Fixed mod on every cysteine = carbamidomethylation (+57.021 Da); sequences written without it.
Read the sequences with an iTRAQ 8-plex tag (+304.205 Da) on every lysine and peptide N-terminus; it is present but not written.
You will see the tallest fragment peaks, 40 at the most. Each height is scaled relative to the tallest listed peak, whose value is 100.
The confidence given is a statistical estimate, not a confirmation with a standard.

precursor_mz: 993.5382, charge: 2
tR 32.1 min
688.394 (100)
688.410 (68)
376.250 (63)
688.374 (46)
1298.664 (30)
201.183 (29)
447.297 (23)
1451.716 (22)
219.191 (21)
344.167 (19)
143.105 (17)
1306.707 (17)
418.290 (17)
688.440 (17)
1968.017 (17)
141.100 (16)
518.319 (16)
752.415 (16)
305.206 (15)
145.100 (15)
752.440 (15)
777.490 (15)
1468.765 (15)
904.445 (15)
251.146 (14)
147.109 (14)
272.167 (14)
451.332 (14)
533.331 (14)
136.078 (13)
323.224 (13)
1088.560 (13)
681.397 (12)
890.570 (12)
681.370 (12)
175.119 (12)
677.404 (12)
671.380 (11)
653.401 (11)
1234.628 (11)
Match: AAAYAFGNIDPTTITR
Confidence in the match: 0.90
Modifications: only the fixed ones
Monoisotopic mass: 1985.0525 Da
Error: +4.7 ppm
Residues whose order the peaks leave open: F6-D10, P11-T15
Assigned peaks: 688.394 y6; 376.250 b1; 1298.664 b10; 1451.716 y13-NH3; 518.319 b3; 752.415 b5; 1468.765 y13; 136.078 Imm-Y; 681.397 b4; 175.119 y1; 671.380 y6-NH3; 1234.628 y11

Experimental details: The origin of the sample is Arachis hypogaea. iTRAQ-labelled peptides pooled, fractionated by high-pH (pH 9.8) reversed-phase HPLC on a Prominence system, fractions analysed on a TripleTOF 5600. The sample: run type: fraction series; material: shell; extract: high-pH reversed-phase peptide fraction; itraq channels: mixed treatment conditions. The peptides come from proteins digested with trypsin. Acquisition instrument: TripleTOF 5600.